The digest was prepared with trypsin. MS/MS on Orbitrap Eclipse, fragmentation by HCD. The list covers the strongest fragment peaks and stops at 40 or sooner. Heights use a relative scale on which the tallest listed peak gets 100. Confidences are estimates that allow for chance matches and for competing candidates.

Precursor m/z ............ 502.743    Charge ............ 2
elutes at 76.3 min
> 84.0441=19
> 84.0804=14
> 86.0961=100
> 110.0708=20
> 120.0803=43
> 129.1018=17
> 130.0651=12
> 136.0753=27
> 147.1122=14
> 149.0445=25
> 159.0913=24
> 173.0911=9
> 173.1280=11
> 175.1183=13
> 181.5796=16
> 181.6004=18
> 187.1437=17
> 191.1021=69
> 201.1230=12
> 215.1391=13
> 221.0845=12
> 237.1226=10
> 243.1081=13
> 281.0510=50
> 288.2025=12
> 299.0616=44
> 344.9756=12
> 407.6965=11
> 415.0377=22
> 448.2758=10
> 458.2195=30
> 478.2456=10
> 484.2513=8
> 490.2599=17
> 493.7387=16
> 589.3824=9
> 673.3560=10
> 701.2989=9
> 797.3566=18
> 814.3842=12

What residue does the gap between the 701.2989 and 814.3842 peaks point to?
The interval measures 113.0853 and matches leucine or isoleucine (L/I), residue mass 113.0841.

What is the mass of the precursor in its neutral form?
In daltons, 1003.471, from (m/z − 1.00728) × 2.

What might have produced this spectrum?
NQGNTWLTA
Reliability: secure, 98%

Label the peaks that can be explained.
84.0441 is Imm-Q-NH3 | 86.0961 is Imm-L/I | 159.0913 is Imm-W | 173.0911 is y2-H2O | 191.1021 is y2 | 243.1081 is b2 | 490.2599 is y4 | 493.7387 is prec-H2O++ | 701.2989 is b6 | 797.3566 is b7-NH3 | 814.3842 is b7

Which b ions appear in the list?
b2, b6 and b7.